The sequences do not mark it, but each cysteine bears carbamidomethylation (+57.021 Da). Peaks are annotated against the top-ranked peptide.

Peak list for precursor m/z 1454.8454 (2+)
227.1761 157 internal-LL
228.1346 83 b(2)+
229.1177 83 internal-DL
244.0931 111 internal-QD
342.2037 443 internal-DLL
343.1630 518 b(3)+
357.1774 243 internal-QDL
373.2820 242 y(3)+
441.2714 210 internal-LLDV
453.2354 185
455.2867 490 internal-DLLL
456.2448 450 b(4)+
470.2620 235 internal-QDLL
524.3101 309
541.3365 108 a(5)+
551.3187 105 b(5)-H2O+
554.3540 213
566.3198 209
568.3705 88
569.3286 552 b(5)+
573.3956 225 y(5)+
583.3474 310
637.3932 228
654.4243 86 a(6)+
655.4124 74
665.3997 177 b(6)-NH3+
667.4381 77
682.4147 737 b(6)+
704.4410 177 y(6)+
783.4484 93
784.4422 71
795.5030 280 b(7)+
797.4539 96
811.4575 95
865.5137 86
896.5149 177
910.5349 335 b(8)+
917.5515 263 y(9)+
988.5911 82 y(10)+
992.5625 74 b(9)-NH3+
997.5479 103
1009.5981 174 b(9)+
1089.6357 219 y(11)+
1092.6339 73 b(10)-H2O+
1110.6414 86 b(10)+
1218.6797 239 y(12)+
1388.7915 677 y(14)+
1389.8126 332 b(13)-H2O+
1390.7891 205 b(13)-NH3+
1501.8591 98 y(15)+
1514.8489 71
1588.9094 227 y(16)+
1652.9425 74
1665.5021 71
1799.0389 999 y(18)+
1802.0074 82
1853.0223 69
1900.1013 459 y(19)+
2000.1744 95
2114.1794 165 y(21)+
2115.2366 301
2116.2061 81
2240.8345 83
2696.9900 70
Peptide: VQDLLLLDVTPLSLGIETAGGVMTVLIK
Confidence: 0.99
Monoisotopic mass: 2907.6606 Da
Mass error: +5.4 ppm
Explained intensity: 75%
Bonds covered: 19 of 27
Residues the ladder does not order: V1-Q2, P11-L12, G15-I16, G20-V22, T24-V25, L26-K28

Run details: In terms of species, the sample is from Homo sapiens. Precursors were fragmented using HCD.